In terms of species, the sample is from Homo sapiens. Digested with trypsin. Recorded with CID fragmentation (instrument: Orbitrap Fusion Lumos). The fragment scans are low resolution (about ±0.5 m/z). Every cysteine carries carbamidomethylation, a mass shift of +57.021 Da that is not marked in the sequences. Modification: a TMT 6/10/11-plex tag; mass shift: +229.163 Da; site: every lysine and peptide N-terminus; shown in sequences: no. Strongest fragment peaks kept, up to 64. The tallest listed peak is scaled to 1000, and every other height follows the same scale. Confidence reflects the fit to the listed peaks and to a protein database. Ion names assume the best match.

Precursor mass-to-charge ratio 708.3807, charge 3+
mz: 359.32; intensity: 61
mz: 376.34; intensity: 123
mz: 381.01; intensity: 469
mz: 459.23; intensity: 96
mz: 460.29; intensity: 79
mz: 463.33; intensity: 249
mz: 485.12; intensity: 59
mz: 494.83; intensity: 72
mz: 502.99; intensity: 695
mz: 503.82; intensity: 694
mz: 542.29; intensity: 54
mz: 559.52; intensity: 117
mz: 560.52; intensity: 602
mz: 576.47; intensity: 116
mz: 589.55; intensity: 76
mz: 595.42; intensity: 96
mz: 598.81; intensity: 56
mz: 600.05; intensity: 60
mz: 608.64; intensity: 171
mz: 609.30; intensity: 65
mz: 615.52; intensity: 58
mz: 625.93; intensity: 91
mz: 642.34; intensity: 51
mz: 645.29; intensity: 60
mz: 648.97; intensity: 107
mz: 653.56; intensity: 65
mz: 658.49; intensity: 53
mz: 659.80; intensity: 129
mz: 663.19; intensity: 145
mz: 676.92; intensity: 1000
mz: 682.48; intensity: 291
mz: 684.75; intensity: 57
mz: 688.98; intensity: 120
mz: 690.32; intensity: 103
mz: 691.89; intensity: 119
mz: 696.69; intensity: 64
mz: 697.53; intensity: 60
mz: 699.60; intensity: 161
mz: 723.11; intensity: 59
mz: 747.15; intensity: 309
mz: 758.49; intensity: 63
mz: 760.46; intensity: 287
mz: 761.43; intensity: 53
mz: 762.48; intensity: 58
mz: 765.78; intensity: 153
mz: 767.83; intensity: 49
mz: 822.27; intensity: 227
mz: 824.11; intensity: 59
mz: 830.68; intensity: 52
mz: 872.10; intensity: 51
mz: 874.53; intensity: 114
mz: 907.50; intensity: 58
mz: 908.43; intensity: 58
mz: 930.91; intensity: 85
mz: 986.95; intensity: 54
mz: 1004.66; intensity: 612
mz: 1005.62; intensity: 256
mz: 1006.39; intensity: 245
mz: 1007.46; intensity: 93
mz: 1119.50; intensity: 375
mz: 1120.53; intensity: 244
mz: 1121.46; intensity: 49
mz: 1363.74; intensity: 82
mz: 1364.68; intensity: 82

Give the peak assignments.
y1 +K at 376.34 | y2 +S at 463.33 | y3 +I at 576.47 | y4 +S at 663.19 | y5 +P at 760.46 | y5++ at 381.01 | y7 +PF at 1004.66 | y7++ at 502.99 | y8++ +L at 559.52 | y12++ at 767.83 | b8 at 1119.50 | b8++ at 560.52 | b9++ +P at 608.64 | b10 +F at 1363.74 | b10++ at 682.48 | y1-NH3 at 359.32 | y5 isotope at 761.43 | y7 isotope at 1005.62 | b8 isotope at 1120.53 | b10 isotope at 1364.68

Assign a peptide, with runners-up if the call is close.
M[Oxidation]PDCSVALPFPSISK
Confidence: very high
Runners-up: none

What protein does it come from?
Mediator of DNA damage checkpoint protein 1 (MDC1, Q14676), residues 59 to 73.